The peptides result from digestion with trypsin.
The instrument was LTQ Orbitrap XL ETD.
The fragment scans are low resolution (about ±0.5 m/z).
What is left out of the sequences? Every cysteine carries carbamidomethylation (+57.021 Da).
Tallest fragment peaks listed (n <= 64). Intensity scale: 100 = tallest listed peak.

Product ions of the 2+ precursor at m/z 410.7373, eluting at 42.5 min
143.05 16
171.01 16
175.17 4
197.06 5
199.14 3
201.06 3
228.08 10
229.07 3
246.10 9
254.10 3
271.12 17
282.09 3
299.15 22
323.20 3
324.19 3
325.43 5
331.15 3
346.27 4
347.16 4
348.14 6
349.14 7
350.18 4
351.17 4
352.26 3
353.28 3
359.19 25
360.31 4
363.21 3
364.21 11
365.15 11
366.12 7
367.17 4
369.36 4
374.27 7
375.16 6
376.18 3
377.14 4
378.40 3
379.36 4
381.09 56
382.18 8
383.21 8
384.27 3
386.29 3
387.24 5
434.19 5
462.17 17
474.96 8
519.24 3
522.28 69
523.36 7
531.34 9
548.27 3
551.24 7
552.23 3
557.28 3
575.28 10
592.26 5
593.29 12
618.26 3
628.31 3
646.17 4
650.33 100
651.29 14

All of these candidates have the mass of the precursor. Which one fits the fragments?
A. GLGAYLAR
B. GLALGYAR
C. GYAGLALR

A
In terms of matched b and y ions, the counts are 14 for A, 8 for B and 6 for C.

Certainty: 0.99
Peak labels: y1 = 175.17, y2 = 246.10, y3 = 359.19, y4 = 522.28, y5 = 593.29, y6 = 650.33, b2 = 171.01, b3 = 228.08, b4 = 299.15, b5 = 462.17, b6 = 575.28, b6-18 = 557.28, b7-18 = 628.31, a2 = 143.05, a4 = 271.12, y3 M+1 = 360.31, y4 M+1 = 523.36, y6 M+1 = 651.29